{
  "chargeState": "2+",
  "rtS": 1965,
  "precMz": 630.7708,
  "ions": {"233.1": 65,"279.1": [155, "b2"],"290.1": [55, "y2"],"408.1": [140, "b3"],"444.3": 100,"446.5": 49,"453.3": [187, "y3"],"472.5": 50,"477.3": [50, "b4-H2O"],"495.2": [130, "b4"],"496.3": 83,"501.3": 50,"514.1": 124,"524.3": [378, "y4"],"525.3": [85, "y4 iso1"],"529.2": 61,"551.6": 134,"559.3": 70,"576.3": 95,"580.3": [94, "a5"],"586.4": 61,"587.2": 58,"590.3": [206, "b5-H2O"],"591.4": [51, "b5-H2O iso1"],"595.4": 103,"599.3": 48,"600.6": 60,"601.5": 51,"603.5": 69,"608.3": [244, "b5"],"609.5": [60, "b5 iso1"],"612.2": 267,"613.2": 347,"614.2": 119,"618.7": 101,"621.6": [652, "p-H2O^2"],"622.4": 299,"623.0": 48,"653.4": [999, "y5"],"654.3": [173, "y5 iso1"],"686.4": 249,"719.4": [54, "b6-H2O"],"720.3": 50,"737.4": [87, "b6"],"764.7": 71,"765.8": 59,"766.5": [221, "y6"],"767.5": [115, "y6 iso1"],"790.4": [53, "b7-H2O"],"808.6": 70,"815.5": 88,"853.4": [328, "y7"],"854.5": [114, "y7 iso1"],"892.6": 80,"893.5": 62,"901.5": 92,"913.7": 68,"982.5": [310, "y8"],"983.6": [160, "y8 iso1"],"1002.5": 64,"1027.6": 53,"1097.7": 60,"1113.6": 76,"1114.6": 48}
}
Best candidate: YDESIEAYDR (near certain)
Elemental formula: C54H77N13O22
Calculated mass: 1259.5306 Da
Matched intensity: 58%
Bonds covered: 7 of 9
Precursor neutral mass: 1259.527 Da
Order not fixed by the main ion series: Y1-D2, D9-R10

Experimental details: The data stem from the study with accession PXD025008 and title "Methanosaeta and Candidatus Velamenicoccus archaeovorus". Sample details: run type: fraction series; organism: Methanosaeta and Candidatus Velamenicoccus archaeovorus (enrichment culture); material: cells; medium: methanogenic medium with limonene as carbon source; fraction: gel slice 01. Cleavage enzyme: trypsin. Fragmentation: CID; instrument: LTQ Orbitrap Velos. MS2 resolution: low (0.5 m/z tolerance).